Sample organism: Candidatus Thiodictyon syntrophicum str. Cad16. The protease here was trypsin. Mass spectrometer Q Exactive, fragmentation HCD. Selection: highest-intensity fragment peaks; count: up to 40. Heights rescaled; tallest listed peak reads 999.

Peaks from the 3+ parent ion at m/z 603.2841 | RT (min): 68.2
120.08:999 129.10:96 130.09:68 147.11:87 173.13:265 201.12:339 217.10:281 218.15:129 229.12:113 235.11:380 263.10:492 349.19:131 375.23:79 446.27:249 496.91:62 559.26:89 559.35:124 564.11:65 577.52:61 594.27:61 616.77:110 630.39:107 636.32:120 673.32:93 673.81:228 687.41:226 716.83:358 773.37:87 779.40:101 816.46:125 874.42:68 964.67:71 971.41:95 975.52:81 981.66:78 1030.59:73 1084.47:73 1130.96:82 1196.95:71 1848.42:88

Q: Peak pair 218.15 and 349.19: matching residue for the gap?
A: For a gap of 131.04, the match is methionine (M), with residue mass 131.04.

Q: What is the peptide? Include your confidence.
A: FDLSLDGADHTGMVMAK - 0.99

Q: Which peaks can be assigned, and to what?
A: immonium F (120.08), b2 (263.10), a2 (235.11), y14++ (716.83), y2-NH3 (201.12), y3 (349.19), y2 (218.15), y6 (636.32), internal DL (229.12), y12++ (616.77), y1-H2O (129.10), y13++ (673.32), y11++ (559.26), y15++ (773.37), y1 (147.11), y8 (874.42), y1-NH3 (130.09)

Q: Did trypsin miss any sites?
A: None.

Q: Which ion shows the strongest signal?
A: Peak m/z 120.08 -> immonium F: the immonium ion of phenylalanine.

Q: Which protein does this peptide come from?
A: Tellurium resistance protein terZ (THSYN_05195, A0A2K8U485), residues 142 to 158.

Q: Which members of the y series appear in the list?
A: y1, y2, y3, y6, y8, y11, y12, y13, y14 and y15.